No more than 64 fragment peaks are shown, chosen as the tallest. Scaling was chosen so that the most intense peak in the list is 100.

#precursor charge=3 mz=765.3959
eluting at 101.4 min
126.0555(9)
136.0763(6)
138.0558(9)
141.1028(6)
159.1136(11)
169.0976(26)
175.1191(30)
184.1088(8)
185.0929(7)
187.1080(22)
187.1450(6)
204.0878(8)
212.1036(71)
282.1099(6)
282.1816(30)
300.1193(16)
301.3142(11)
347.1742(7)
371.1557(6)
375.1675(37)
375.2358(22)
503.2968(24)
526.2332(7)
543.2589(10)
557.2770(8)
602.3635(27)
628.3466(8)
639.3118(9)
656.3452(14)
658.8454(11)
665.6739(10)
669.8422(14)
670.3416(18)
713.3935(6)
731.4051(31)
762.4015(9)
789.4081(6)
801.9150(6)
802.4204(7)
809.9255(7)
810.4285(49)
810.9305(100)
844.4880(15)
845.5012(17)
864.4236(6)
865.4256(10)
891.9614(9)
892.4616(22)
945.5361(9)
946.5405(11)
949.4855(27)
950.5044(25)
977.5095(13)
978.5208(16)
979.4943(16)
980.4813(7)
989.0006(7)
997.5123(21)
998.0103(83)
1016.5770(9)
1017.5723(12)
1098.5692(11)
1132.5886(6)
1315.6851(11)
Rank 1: not identified

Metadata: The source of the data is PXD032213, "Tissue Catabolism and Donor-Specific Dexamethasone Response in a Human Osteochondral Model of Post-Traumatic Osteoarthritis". The sample was prepared from Homo sapiens. Conditions of this sample: material: articular cartilage; clinical group: normal (Collins grade 0-1); treatment: no treatment; time: 21 days culture; medium: low-glucose phenol red-free DMEM. Enzymatic digestion was performed using trypsin. Spectra from Q Exactive HF-X, fragmentation method HCD.